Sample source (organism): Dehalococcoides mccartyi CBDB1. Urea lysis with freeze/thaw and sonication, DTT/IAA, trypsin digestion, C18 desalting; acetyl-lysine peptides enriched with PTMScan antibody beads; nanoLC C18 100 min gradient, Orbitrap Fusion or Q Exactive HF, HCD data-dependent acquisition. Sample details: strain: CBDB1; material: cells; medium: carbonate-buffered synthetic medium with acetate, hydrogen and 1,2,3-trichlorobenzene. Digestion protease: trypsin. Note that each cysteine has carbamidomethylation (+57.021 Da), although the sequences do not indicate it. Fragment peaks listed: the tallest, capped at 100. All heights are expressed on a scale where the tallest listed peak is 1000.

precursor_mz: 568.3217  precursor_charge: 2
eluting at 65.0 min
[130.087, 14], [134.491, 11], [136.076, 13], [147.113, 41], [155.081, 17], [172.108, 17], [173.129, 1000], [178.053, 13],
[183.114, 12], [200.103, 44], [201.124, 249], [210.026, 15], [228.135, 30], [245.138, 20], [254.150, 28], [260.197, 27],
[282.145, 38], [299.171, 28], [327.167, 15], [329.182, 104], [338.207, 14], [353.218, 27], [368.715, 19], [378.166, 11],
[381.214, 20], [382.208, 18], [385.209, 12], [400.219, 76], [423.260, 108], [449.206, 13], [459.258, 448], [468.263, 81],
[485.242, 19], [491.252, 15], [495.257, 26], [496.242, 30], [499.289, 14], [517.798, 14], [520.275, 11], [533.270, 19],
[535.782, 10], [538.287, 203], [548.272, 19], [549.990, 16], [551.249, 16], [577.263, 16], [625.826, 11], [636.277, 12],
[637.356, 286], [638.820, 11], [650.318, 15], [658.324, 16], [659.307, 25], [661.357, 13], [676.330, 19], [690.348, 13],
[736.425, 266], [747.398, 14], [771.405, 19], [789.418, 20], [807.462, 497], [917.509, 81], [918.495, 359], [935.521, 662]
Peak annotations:
| m/z | ion |
|---|---|
| 147.113 | y1+ |
| 260.197 | y2+ |
| 423.260 | y3+ |
| 538.287 | y4+ |
| 637.356 | y5+ |
| 736.425 | y6+ |
| 368.715 | y6++ |
| 807.462 | y7+ |
| 935.521 | y8+ |
| 468.263 | y8++ |
| 517.798 | y9++ |
| 201.124 | b2+ |
| 329.182 | b3+ |
| 400.219 | b4+ |
| 499.289 | b5+ |
| 130.087 | y1-NH3+ |
| 520.275 | y4-H2O+ |
| 917.509 | y8-H2O+ |
| 918.495 | y8-NH3+ |
| 459.258 | y8-H2O++ |
| 183.114 | b2-H2O+ |
| 382.208 | b4-H2O+ |
| 173.129 | a2+ |
| 172.108 | internal QA-CO |
| 200.103 | internal QA |
| 228.135 | internal VQ |
| 299.171 | internal VQA |
| 378.166 | internal VDY |
| 385.209 | internal AVVD |
| 491.252 | internal VDYL |
| 136.076 | imm Y |
Leading candidate: TVQAVVDYLK 99%
Formula: C52H86N12O16
Monoisotopic mass: 1134.6285 Da
Share of listed intensity explained: 89%
Protein: Acyl carrier protein (acpP, Q3ZYI8)
Residues: 70-79
Taxon: Dehalococcoides mccartyi
Order taken from the database: none